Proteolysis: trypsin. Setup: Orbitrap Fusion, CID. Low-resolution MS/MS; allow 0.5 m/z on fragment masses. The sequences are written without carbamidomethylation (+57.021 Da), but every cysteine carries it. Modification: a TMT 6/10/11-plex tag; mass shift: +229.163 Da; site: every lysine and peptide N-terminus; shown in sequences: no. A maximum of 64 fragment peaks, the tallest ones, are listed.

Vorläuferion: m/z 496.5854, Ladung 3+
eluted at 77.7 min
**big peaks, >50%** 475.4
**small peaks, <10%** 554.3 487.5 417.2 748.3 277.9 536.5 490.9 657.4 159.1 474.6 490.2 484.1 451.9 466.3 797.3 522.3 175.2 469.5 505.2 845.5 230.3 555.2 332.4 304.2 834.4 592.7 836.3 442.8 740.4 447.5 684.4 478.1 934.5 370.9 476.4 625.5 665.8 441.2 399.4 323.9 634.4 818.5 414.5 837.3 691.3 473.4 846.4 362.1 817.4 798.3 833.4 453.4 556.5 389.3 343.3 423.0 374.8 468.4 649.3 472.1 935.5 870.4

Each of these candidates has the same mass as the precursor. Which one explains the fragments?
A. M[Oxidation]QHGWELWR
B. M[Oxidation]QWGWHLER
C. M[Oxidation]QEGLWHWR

(B)

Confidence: high, 99%
Annotation: 159.1 -> imm W, 175.2 -> y1, 304.2 -> y2, 417.2 -> y3, 505.2 -> b2, 554.3 -> y4, 555.2 -> y4 isotope, 592.7 -> b7(2+), 657.4 -> b8(2+), 740.4 -> y5, 748.3 -> b4, 797.3 -> y6, 798.3 -> y6 isotope